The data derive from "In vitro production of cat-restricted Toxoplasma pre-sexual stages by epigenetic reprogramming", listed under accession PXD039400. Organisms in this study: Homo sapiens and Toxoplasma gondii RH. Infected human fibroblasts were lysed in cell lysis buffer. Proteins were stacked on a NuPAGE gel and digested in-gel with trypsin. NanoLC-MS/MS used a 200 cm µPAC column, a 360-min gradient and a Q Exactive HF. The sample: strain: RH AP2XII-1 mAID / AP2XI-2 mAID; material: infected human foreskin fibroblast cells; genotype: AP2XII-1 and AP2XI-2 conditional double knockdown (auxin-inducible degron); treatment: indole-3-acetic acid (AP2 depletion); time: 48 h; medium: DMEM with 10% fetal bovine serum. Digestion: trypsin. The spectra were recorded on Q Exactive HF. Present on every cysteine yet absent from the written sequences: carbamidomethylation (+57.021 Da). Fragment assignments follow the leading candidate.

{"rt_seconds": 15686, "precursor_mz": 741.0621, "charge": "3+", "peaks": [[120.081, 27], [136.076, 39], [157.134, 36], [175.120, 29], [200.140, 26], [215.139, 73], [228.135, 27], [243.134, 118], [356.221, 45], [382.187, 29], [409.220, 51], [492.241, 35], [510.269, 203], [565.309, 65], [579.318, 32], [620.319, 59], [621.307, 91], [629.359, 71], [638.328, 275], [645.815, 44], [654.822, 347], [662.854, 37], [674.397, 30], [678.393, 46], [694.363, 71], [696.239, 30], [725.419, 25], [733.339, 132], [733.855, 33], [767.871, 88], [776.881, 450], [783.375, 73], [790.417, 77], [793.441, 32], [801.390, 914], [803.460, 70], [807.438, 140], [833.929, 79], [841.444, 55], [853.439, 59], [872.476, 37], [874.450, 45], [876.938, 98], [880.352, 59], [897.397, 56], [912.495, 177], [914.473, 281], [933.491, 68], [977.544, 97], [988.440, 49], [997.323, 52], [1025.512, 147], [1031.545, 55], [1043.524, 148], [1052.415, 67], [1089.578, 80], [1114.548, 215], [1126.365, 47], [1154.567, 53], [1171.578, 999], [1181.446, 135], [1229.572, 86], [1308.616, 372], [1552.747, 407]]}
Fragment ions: 175.120 is y1; 565.309 is y4; 678.393 is y5; 841.444 is y6; 912.495 is y7; 1114.548 is y9; 1171.578 is y10; 1308.616 is y11; 654.822 is y11++; 1552.747 is y13; 776.881 is y13++; 876.938 is y15++; 933.491 is y16++; 243.134 is b2; 356.221 is b3; 1154.567 is y10-NH3; 645.815 is y11-H2O++; 767.871 is y13-H2O++; 215.139 is a2; 200.140 is int. LN-CO; 228.135 is int. LN; 382.187 is int. PFH; 120.081 is F immonium; 136.076 is Y immonium
Assignment: LEILSLPFHGSDAYLYLNR
Probability: 99%
Next best: nothing close
PTMs: none
Matched intensity: 49%
Protein: Protein-serine/threonine kinase (BN1205_070170, A0A125YN93)
Species: Toxoplasma gondii